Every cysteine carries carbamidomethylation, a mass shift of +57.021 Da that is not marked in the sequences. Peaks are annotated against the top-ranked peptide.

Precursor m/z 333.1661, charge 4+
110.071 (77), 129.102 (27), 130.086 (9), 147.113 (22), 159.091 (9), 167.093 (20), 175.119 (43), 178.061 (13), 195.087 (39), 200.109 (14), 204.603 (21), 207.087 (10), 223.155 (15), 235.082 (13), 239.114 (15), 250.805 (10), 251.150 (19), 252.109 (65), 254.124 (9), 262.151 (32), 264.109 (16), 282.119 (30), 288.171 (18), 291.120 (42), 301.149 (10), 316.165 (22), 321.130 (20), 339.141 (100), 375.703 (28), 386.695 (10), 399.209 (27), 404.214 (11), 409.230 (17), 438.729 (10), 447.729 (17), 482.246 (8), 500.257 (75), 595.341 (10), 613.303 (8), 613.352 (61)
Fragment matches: 339.141: b3; 110.071: imm. H; 500.257: y4; 252.109: b2; 175.119: y1; 195.087: int(GH); 262.151: y2; 282.119: int(SGH); 375.703: y6++; 399.209: y3; 167.093: int(GH-CO); 321.130: b3-H2O; 251.150: int(HL); 447.729: y8++; 264.109: int(SGH-H2O); 239.114: int(TH); 223.155: int(HL-CO); 200.109: y3++; 235.082: b2-NH3; 404.214: y7++; 250.805: y6+++; 438.729: y8-H2O++; 482.246: y4-H2O
Peptide call: HNSPSGHLTHSR (secure)
PTMs: none; Elemental formula: C54H84N22O18; Theoretical neutral mass: 1328.6334 Da; Precursor mass error: +1.4 ppm; Intensity explained: 69%; Backbone bonds with an ion: 9 of 11; From protein: Testis-expressed protein 2 (TEX2, Q8IWB9); Measured neutral mass: 1328.635 Da; Order taken from the database: H1-N2, H7-L8

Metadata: The sample was taken from Homo sapiens. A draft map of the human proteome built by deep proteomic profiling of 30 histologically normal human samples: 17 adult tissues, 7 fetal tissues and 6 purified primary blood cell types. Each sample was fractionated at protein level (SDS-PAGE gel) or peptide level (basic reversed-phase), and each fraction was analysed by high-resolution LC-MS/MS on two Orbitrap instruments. Digestion was done with trypsin. Fragmentation by HCD.